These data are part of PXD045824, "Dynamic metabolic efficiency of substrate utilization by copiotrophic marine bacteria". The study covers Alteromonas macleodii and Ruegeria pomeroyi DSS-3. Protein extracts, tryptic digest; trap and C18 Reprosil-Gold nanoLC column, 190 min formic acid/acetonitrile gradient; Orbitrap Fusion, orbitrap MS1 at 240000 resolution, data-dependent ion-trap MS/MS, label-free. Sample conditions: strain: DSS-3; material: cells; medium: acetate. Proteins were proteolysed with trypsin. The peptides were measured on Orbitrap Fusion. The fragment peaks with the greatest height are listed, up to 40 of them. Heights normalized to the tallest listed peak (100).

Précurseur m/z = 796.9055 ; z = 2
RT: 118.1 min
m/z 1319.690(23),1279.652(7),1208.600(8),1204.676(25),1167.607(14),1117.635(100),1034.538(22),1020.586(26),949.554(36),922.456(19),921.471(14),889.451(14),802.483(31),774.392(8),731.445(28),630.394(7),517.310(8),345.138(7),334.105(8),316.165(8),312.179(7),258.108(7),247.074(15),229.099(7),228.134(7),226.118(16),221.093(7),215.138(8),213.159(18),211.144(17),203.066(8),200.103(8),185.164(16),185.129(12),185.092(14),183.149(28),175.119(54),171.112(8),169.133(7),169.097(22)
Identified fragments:
- 169.097: internal-PA
- 175.119: y1
- 185.092: internal-SP
- 185.129: internal-AL
- 203.066: internal-DS
- 215.138: internal-TL
- 247.074: internal-MD
- 316.165: internal-PAF
- 334.105: internal-MDS
- 517.310: y5
- 630.394: y6
- 731.445: y7
- 802.483: y8
- 949.554: y9
- 1020.586: y10
- 1117.635: y11
- 1204.676: y12
- 1319.690: y13
Likeliest peptide: AAMDSPAFATLSAALR, probability 0.99
Modified residues: none | Formula: C69H113N19O22S | Theoretical neutral mass: 1591.8028 Da | Bond coverage: 10 of 15 | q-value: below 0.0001 | Taxon: Ruegeria pomeroyi | Precursor neutral mass: 1591.796 Da | Order taken from the database: A1-M3, S12-L15